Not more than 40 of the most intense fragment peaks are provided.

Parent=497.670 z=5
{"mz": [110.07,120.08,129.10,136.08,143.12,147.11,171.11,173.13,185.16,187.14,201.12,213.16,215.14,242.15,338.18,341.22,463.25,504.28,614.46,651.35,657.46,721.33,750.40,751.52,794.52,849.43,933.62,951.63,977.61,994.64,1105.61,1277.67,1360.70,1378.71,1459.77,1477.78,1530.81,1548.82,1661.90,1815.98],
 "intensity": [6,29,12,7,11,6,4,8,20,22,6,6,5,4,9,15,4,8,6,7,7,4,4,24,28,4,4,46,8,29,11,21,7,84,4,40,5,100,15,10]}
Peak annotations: y1 +K = 147.11; y5 = 463.25; y7 +EE = 721.33; y8 +K = 849.43; y10 +KK = 1105.61; y12 +GD = 1277.67; y13 +T = 1378.71; y14 +V = 1477.78; y15 +A = 1548.82; y16 +I = 1661.90; b2 +VI = 213.16; b3 +Q = 341.22; b4 +Y = 504.28; b5 +F = 651.35; y1-H2O = 129.10; y13-H2O = 1360.70; y14-H2O = 1459.77; y15-H2O = 1530.81; y18-H2O = 1815.98; a2 = 185.16; AV-CO internal = 143.12; AV internal = 171.11; VT-CO internal = 173.13; TI-CO internal = 187.14; VT internal = 201.12; TI internal = 215.14; IQ internal = 242.15; imm F = 120.08; imm Y = 136.08
Hits:
* VIQYFATIAVTGDKKKEEATSGK - 99%
Chemical formula: C111H182N28O36
Monoisotopic mass: 2483.3272 Da
Explained intensity: 74%
Order not fixed by the main ion series: V1-I2, A6-T7, G12-D13, A19-G22

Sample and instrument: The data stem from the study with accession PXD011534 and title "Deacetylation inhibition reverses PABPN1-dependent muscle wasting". Material from Mus musculus was analysed. Sample conditions: genotype: PABPN1 knockdown (shRNA); extract: acetyl-lysine peptide enrichment. Proteins were digested with trypsin. Spectra were acquired on Q Exactive.